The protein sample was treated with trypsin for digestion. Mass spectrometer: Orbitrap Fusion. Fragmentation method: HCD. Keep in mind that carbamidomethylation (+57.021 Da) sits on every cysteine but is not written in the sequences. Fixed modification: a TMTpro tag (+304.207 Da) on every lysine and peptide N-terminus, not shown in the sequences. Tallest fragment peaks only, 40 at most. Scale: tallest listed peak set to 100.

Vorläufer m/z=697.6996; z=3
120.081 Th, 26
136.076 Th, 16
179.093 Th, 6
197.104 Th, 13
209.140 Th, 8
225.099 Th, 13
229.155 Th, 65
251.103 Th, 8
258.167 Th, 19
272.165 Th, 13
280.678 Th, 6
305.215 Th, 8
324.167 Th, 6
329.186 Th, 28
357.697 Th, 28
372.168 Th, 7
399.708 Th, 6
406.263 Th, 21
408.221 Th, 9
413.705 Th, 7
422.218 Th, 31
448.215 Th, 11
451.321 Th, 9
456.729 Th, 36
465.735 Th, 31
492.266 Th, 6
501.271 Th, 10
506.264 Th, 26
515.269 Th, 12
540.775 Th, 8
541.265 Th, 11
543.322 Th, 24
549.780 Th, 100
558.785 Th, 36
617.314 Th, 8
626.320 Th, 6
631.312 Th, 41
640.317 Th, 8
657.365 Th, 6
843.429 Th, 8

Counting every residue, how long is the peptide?
Length: 16 residues.

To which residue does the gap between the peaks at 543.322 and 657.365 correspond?
Subtraction gives 114.043, which matches the residue mass of asparagine (N) (114.043).

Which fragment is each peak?
m/z 549.780: b8-H2O 2+
m/z 229.155: y2
m/z 631.312: b9-H2O 2+
m/z 558.785: b8 2+
m/z 456.729: b6-H2O 2+
m/z 422.218: b5 2+
m/z 465.735: b6 2+
m/z 329.186: b3 2+
m/z 357.697: b4 2+
m/z 120.081: F immonium
m/z 506.264: b7-H2O 2+
m/z 543.322: b2
m/z 406.263: b1
m/z 136.076: Y immonium
m/z 272.165: b2 2+
m/z 225.099: int SH
m/z 197.104: int SH-CO
m/z 515.269: b7 2+
m/z 640.317: b9 2+
m/z 843.429: b5
m/z 305.215: tag ion
m/z 251.103: int SY
m/z 372.168: int FSH
m/z 413.705: b5-NH3 2+
m/z 657.365: b3
m/z 324.167: int SHV

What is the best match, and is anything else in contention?
#1 THNGESVSYLFSHVPL 99%

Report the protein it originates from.
Ribose-phosphate pyrophosphokinase 1 (Prps1, P60892), residues 303 to 318 (not unique: other genes encoding it, 3).

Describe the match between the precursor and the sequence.
Computed m/z 697.6992, giving +0.6 ppm error.

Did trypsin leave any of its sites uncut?
Missed cleavages: none.

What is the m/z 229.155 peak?
m/z 229.155 = y2; the last 2 residues (PL), charge 1+.